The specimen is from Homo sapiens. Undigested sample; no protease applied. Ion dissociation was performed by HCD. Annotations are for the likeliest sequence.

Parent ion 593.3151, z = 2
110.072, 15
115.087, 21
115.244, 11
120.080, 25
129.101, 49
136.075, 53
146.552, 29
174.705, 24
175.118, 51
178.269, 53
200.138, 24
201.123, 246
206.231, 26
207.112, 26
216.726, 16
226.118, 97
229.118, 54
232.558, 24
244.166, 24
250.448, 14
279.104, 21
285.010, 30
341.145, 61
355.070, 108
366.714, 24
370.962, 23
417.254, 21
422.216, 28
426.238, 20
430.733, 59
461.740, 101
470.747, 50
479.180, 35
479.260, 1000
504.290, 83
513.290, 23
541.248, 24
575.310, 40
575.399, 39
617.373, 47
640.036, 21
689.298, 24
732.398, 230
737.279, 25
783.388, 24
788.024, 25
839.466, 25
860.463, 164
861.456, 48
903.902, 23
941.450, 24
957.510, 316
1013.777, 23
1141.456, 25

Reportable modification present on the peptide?
Negative.

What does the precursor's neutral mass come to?
In daltons, 1184.616, from (m/z − 1.00728) × 2.

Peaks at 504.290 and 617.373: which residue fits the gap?
The interval measures 113.083 and matches leucine or isoleucine (L/I), residue mass 113.084.

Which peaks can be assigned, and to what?
y1 175.118; a2 201.123; internal PQ 226.118; b2 229.118; internal PQD 341.145; y3 417.254; y7-17(2+) 422.216; y7(2+) 430.733; y8-17(2+) 470.747; y8(2+) 479.260; y4 504.290; y5 617.373; y6 732.398; y7 860.463; y8 957.510

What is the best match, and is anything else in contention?
DLPQDISNKR
Est. probability: 0.99

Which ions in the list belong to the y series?
y1, y3, y4, y5, y6, y7 and y8.

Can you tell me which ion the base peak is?
Identity of m/z 479.260: y8(2+) - the last 8 residues (PQDISNKR), charge 2+.

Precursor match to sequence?
Referenced to the computed m/z of 593.3148, the error is +0.6 ppm.